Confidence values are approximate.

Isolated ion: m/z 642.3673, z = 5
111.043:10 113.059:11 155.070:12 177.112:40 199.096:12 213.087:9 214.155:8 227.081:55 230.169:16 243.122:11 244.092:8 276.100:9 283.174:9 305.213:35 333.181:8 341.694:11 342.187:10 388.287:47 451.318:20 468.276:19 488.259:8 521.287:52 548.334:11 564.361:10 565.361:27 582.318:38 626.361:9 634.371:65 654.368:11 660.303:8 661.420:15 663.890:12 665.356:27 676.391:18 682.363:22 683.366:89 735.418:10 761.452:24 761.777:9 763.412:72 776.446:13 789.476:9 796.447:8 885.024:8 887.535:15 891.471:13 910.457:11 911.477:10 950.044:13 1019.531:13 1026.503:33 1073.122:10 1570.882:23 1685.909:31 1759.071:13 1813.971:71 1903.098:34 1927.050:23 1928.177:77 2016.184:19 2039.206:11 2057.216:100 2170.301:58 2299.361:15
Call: (tmtpro)-TDLEM(ox)QIEGLK(tmtpro)EELAYLRK(tmtpro)
Match confidence: strong
Modifications: a TMTpro tag on the N-terminus, oxidation on M5, a TMTpro tag on K11 and a TMTpro tag on K19
Molecular formula: C124[13C]21H242N28[15N]6O43S
Calculated mass: 3206.8042 Da
Precursor mass error: -1.3 ppm
From protein: Keratin, type I cytoskeletal 16 (KRT16, P08779)
Protein positions: 235-253
Protein's organism: Homo sapiens
Neutral mass: 3206.800 Da
Assigned peaks:
111.043 10 none
113.059 11 none
155.070 12 none
177.112 40 none
199.096 12 none
213.087 9 none
214.155 8 none
227.081 55 none
230.169 16 none
243.122 11 none
244.092 8 none
276.100 9 none
283.174 9 none
305.213 35 cleaved tag
333.181 8 none
341.694 11 none
342.187 10 none
388.287 47 none
451.318 20 y1
468.276 19 none
488.259 8 none
521.287 52 b2
548.334 11 none
564.361 10 none
565.361 27 none
582.318 38 none
626.361 9 none
634.371 65 b3
654.368 11 none
660.303 8 none
661.420 15 none
663.890 12 none
665.356 27 none
676.391 18 none
682.363 22 none
683.366 89 none
735.418 10 a4
761.452 24 none
761.777 9 none
763.412 72 b4
776.446 13 none
789.476 9 none
796.447 8 none
885.024 8 none
887.535 15 none
891.471 13 none
910.457 11 none
911.477 10 none
950.044 13 none
1019.531 13 none
1026.503 33 none
1073.122 10 none
1570.882 23 none
1685.909 31 none
1759.071 13 none
1813.971 71 none
1903.098 34 none
1927.050 23 none
1928.177 77 y11
2016.184 19 none
2039.206 11 y12-H2O
2057.216 100 y12
2170.301 58 y13
2299.361 15 none

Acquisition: Source organism: Rattus norvegicus. Antibody-directed photo-proximity biotinylation in live neurons, streptavidin enrichment, digestion, TMT labelling and fractionation; nanoLC C18 120 min gradient on Orbitrap Exploris 480 with FAIMS (-50/-57/-64 V), positive DDA, HCD. Recorded for this sample: material: primary neurons. Peptides were produced with trypsin as the protease. These spectra were measured on Orbitrap Exploris 480. Peaks come from MaxQuant's processed lists, in which most multiply charged fragments are given as 1+.